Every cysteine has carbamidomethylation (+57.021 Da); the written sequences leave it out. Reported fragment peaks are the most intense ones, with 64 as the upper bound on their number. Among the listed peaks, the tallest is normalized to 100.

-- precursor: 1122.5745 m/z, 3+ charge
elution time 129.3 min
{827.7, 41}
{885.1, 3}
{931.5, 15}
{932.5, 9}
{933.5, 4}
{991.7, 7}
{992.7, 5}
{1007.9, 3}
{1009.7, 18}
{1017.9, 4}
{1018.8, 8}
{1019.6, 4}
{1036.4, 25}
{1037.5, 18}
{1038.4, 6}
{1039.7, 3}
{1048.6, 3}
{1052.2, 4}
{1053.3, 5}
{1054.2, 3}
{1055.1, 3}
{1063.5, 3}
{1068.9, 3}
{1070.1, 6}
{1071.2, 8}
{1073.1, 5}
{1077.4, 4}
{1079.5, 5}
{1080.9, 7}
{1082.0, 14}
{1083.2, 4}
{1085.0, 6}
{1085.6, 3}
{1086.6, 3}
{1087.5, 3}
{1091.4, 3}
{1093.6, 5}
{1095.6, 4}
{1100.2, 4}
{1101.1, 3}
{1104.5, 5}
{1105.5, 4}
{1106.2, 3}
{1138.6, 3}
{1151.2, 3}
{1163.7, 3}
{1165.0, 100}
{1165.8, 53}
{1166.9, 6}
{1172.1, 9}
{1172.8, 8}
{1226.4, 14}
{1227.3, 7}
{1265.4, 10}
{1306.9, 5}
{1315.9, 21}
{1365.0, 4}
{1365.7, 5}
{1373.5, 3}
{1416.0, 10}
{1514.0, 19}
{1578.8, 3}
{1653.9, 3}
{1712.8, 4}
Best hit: LPEPVTVTWN[+0.9840]SGTLTN[+0.9840]GVRTFPSVRQSSGLY
Probability: 0.90
Monoisotopic mass: 3364.6939 Da; Matched intensity: 26%; Backbone bonds with an ion: 10 of 30; Observed mass: 3364.702 Da
Peak annotations: [(827.7, "y15²⁺"), (885.1, "y16²⁺"), (1009.7, "y28³⁺"), (1071.2, "y20²⁺"), (1093.6, "y10"), (1138.6, "b10"), (1172.1, "y22²⁺"), (1265.4, "y23²⁺"), (1315.9, "y24²⁺"), (1416.0, "y26²⁺"), (1514.0, "y28²⁺"), (1653.9, "y15"), (1712.8, "b16")]

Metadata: Taxonomy: Homo sapiens. Recorded for this sample: method: Orbitrap Fusion Lumos, chymotrypsin digest, CID. Peptides were generated by digestion with chymotrypsin. Which fragmentation method? CID. MS2 resolution: low (0.5 m/z tolerance).